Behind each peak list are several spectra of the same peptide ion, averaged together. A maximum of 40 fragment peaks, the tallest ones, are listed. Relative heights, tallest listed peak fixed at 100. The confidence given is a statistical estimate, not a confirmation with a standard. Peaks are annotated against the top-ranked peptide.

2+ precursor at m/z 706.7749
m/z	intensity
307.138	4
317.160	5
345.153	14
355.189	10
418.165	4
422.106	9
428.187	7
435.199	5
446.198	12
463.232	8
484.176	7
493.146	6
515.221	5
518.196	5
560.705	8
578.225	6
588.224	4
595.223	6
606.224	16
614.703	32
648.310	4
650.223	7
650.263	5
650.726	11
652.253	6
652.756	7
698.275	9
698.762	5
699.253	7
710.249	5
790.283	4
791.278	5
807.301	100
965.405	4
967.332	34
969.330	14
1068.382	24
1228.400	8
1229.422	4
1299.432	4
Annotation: 307.138 -> y2, 317.160 -> a3, 345.153 -> b3, 418.165 -> y3-NH3, 422.106 -> int. C(cam)TC(cam), 428.187 -> b4-H2O, 435.199 -> y3, 446.198 -> b4, 493.146 -> int. AC(cam)TC(cam), 578.225 -> a5, 588.224 -> b5-H2O, 595.223 -> y4, 606.224 -> b5, 614.703 -> y9 2+, 650.223 -> y10 2+, 650.726 -> y10 2+ M+1, 710.249 -> y5, 790.283 -> y6-NH3, 807.301 -> y6, 967.332 -> y7, 1068.382 -> y8, 1228.400 -> y9, 1229.422 -> y9 M+1, 1299.432 -> y10
Proposed sequence: LAC(cam)TC(cam)PDC(cam)QC(cam)K (confidence 0.99)
Mods: carbamidomethylation on C3, carbamidomethylation on C5, carbamidomethylation on C8 and carbamidomethylation on C10; Calculated mass: 1411.5353 Da; Order not fixed by the main ion series: C10-K11

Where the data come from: The specimen is from Zea mays. The method of fragmentation was CID.